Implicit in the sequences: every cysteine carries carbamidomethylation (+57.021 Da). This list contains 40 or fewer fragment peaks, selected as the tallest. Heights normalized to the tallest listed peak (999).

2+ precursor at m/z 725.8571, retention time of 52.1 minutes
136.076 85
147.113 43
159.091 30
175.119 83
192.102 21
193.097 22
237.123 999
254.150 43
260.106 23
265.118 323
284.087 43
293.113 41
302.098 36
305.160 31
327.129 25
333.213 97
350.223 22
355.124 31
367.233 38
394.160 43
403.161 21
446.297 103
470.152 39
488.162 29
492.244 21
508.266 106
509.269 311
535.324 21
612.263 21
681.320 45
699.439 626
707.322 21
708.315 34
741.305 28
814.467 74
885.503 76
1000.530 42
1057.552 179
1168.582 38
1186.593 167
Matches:
#1 TYEGDADPGVISVK	firm
Formula: C63H99N15O24
Calculated monoisotopic mass: 1449.6987 Da
Precursor error: +0.6 ppm
Intensity explained: 76%
Bonds covered: 9 of 13
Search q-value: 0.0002
Protein: Transaldolase (A0A0F7SQE1)
Measured neutral mass: 1449.700 Da
Ions assigned: [(136.076, "imm. Y"), (147.113, "y1"), (237.123, "a2"), (254.150, "PGV internal"), (265.118, "b2"), (284.087, "EGD-H2O internal"), (293.113, "YE internal"), (302.098, "EGD internal"), (333.213, "y3"), (350.223, "y7 2+"), (367.233, "PGVI internal"), (394.160, "b3"), (446.297, "y4"), (699.439, "y7"), (814.467, "y8"), (885.503, "y9"), (1000.530, "y10"), (1057.552, "y11"), (1168.582, "y12-H2O"), (1186.593, "y12")]

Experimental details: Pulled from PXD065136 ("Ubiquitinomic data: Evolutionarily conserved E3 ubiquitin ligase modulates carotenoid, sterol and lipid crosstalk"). Sample organism: Phaffia rhodozyma. The sample: strain: CBS 6938; material: cells; time: 12 h culture; extract: K-ε-GG ubiquitin remnant peptide enrichment. Cleavage enzyme: trypsin. Instrument used: Q Exactive HF-X. Fragmentation used: HCD.